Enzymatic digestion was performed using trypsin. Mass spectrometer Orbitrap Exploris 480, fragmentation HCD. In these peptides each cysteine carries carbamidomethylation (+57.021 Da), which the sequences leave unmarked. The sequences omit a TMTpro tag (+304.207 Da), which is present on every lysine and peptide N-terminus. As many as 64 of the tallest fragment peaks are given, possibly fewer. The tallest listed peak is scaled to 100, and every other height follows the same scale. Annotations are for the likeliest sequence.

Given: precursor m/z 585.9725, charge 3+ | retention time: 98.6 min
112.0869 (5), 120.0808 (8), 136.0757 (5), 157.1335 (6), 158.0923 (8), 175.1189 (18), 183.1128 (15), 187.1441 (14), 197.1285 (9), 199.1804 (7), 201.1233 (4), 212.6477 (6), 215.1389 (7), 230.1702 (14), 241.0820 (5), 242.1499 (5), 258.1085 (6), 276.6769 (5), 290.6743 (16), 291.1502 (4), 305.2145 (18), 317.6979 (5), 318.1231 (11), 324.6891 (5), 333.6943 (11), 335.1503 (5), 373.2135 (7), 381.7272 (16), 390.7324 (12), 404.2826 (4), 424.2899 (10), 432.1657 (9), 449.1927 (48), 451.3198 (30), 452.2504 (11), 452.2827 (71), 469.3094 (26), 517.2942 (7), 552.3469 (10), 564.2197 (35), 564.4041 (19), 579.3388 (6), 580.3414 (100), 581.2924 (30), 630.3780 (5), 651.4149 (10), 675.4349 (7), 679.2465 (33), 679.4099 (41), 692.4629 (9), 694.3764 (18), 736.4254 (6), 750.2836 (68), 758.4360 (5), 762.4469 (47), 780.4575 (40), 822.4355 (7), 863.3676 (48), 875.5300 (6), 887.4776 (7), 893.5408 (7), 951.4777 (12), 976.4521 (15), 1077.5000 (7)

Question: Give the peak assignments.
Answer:
580.3414  b2
452.2827  b1
750.2836  y6
449.1927  y3
863.3676  y7
762.4469  b4-18
679.4099  b3
780.4575  b4
564.2197  y4
679.2465  y5
305.2145  intact tag
175.1189  y1
183.1128  int(VT-18)
976.4521  y8
187.1441  int(TI-28)
318.1231  y2-17
424.2899  a1
552.3469  a2
651.4149  a3
197.1285  int(TI-18)
432.1657  y3-17
158.0923  y1-17
120.0808  Imm-F
215.1389  int(TI)
1077.5000  y9
893.5408  b5
875.5300  b5-18
112.0869  Imm-R-17
335.1503  y2
201.1233  int(VT)

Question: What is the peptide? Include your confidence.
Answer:
- FQVTIIADDNCR, 99%
Further peaks fit a co-eluting peptide: M[Oxidation]ELQEIQLK [z=3] - y1 451.3198, y2 564.4041, b2 581.2924, y3 692.4629, b3 694.3764, b4 822.4355, b5 951.4777